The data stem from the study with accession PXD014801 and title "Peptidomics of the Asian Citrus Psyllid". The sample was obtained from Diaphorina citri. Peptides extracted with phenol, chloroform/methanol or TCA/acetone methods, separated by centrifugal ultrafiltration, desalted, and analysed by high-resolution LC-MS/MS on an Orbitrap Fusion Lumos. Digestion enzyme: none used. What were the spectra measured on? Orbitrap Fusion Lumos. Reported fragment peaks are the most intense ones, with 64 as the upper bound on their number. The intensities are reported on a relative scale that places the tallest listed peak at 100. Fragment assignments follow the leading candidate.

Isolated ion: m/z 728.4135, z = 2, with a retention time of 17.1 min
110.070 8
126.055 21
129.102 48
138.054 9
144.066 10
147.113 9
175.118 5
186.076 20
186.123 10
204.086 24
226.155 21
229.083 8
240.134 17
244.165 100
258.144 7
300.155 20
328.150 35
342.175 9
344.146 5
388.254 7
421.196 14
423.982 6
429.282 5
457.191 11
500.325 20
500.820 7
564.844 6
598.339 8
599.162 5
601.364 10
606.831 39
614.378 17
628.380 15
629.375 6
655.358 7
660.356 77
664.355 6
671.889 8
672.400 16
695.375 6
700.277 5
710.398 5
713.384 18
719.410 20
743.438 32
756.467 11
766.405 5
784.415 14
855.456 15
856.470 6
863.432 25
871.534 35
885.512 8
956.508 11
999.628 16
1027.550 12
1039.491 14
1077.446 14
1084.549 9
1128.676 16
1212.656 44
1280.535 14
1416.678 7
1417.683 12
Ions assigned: y1 at 147.113 | y2 at 244.165 | y4 at 429.282 | y5 at 500.325 | y6 at 601.364 | y7 at 672.400 | y8 at 743.438 | y9 at 871.534 | y10 at 999.628 | y11 at 1128.676 | y11++ at 564.844 | y12++ at 614.378 | y13++ at 671.889 | b2 at 229.083 | b3 at 328.150 | b4 at 457.191 | b6 at 713.384 | b7 at 784.415 | b8 at 855.456 | b9 at 956.508 | b10 at 1027.550 | b11 at 1084.549 | b12 at 1212.656 | b12++ at 606.831 | b13++ at 655.358 | y1-H2O at 129.102 | y2-H2O at 226.155 | b6-H2O at 695.375 | b7-H2O at 766.405 | a3 at 300.155 | prec-H2O++ at 719.410 | GK internal at 186.123 | EK-H2O internal at 240.134 | EK internal at 258.144 | DVE internal at 344.146
Best match: [+42.0106]-ADVEKKAATAGKPK 99%
Calculated monoisotopic mass: 1454.8093 Da | Error: +2.2 ppm | Bond coverage: 13 of 13 | From protein: 60S ribosomal protein L7 (LOC103511987, A0A3Q0IYW2) | Location: 2-15 | Organism: Diaphorina citri | Neutral mass: 1454.812 Da | Order not fixed by the main ion series: none